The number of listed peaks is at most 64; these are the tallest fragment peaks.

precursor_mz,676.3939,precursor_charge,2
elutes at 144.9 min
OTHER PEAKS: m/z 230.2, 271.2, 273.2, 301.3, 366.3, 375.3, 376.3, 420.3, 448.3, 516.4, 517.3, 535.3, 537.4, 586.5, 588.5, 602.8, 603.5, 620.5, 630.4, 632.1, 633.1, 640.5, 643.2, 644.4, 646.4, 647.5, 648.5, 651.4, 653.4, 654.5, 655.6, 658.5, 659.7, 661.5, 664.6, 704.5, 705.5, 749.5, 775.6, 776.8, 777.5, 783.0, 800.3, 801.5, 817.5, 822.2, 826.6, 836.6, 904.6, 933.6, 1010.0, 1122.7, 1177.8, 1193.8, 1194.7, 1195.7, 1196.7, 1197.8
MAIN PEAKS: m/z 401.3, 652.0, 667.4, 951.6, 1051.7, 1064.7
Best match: [TMT6plex]-AFSLTSDLIR
Est. probability: 0.99
Mass error: +1.7 ppm
Explained intensity: 57%
Backbone bonds with an ion: 9 of 9
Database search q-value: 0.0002
Protein: Zinc finger and SCAN domain-containing protein 26 (ZSCAN26, Q16670)
Position in protein: 402-411
Matched peaks: {"y(2)-NH3": 271.2, "b(1)": 301.3, "y(3)": 401.3, "a(2)": 420.3, "b(2)": 448.3, "y(4)": 516.4, "b(3)": 535.3, "y(5)-NH3": 586.5, "y(5)": 603.5, "a(4)": 620.5, "b(4)-H2O": 630.4, "b(4)": 648.5, "prec-H2O^2+": 667.4, "y(6)": 704.5, "y(6) isotope": 705.5, "b(5)": 749.5, "y(7)": 817.5, "b(6)": 836.6, "y(8)": 904.6, "b(7)-H2O": 933.6, "b(7)": 951.6, "y(9)": 1051.7, "b(8)": 1064.7, "b(9)": 1177.8}

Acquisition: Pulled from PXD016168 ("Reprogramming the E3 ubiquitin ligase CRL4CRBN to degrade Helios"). The sample is from Homo sapiens. The sample: run type: fraction series; strain: Jurkat; material: cells; health: T-cell acute lymphoblastic leukemia cell line; time: 4 hours; tmt channels: vehicle (DMSO) x3, ALV1 1 µM, ALV2 1 µM; fraction: 18. Protease used: trypsin. The spectra come from Orbitrap Fusion Lumos, and fragmentation was by CID. Fragment tolerance: 0.5 m/z.